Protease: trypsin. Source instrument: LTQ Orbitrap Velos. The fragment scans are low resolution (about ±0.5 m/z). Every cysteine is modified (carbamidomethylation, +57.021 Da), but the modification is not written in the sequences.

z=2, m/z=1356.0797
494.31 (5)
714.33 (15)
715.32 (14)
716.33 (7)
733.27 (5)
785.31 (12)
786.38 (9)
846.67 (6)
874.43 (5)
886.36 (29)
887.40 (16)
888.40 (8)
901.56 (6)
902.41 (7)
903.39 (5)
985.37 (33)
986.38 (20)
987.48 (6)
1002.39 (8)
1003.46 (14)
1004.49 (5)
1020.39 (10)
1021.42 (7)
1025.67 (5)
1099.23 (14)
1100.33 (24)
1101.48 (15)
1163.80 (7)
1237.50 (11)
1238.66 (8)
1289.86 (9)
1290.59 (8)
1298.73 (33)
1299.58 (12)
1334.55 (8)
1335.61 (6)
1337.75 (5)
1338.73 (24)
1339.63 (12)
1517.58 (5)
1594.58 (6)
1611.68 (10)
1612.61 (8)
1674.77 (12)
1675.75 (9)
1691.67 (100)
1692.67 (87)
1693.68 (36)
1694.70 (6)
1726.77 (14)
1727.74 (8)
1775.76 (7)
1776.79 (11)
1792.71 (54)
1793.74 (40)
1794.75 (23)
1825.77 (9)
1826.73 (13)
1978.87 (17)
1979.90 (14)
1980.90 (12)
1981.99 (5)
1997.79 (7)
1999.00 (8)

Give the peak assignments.
494.31  y4+
714.33  y6+
733.27  b7+
785.31  y7+
846.67  y15++
886.36  y8+
887.40  y8+ isotope
901.56  b8-H2O+
902.41  b8-NH3+
903.39  b8-NH3+ isotope
985.37  y9+
986.38  y9+ isotope
1002.39  b9-H2O+
1003.46  b9-NH3+
1004.49  b9-NH3+ isotope
1020.39  b9+
1021.42  b9+ isotope
1025.67  y18++
1099.23  y19++ or b10-H2O+
1100.33  y10+ or b10-NH3+
1163.80  y20++
1237.50  y11+
1238.66  y11+ isotope
1298.73  y23++
1334.55  y12-NH3+
1335.61  y12-NH3+ isotope
1611.68  b14+
1612.61  b14+ isotope
1674.77  y15-NH3+
1675.75  y15-NH3+ isotope
1691.67  y15+
1692.67  y15+ isotope
1726.77  b15+
1727.74  b15+ isotope
1775.76  y16-NH3+
1792.71  y16+
1793.74  y16+ isotope
1825.77  b16+
1978.87  y17+
1997.79  b18+

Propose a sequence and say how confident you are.
DGNVEFAWTPNENHDVTAGYGFDR [confident]

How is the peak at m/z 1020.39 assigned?
The ion observed at m/z 1020.39 is b9+. It represents the first 9 residues (DGNVEFAWT), charge 1+.

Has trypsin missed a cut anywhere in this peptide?
None were missed.

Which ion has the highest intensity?
The m/z 1691.67 peak is y15+, meaning the last 15 residues (PNENHDVTAGYGFDR), charge 1+.

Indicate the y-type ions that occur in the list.
y4, y6, y7, y8, y9, y11, y15, y16, y17, y18, y20 and y23.